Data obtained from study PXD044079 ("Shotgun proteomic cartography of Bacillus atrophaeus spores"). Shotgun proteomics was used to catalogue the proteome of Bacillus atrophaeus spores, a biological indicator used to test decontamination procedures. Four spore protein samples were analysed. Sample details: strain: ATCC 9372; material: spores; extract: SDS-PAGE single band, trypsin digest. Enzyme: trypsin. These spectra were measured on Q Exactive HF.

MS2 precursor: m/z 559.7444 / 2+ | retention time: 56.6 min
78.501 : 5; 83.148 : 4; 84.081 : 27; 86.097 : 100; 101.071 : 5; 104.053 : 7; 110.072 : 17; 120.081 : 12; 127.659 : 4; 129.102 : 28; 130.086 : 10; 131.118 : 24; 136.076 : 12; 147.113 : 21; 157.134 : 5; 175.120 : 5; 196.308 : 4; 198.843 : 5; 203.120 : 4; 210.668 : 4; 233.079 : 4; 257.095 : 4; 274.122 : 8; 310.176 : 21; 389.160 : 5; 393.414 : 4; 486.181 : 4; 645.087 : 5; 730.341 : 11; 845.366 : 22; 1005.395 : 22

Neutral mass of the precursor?
1117.474 Da, from (m/z − 1.00728) × 2.

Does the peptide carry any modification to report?
Yes. Reportable: carbamidomethylation on C2.

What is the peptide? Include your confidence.
IC[Carbamidomethyl]DGTFDYK
How sure: high, 99%

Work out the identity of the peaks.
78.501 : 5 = none; 83.148 : 4 = none; 84.081 : 27 = imm. K-NH3; 86.097 : 100 = imm. L/I; 101.071 : 5 = none; 104.053 : 7 = none; 110.072 : 17 = none; 120.081 : 12 = imm. F; 127.659 : 4 = none; 129.102 : 28 = y1-H2O; 130.086 : 10 = y1-NH3; 131.118 : 24 = none; 136.076 : 12 = imm. Y; 147.113 : 21 = y1; 157.134 : 5 = none; 175.120 : 5 = none; 196.308 : 4 = none; 198.843 : 5 = none; 203.120 : 4 = none; 210.668 : 4 = none; 233.079 : 4 = none; 257.095 : 4 = none; 274.122 : 8 = b2; 310.176 : 21 = y2; 389.160 : 5 = none; 393.414 : 4 = none; 486.181 : 4 = none; 645.087 : 5 = none; 730.341 : 11 = y6; 845.366 : 22 = y7; 1005.395 : 22 = y8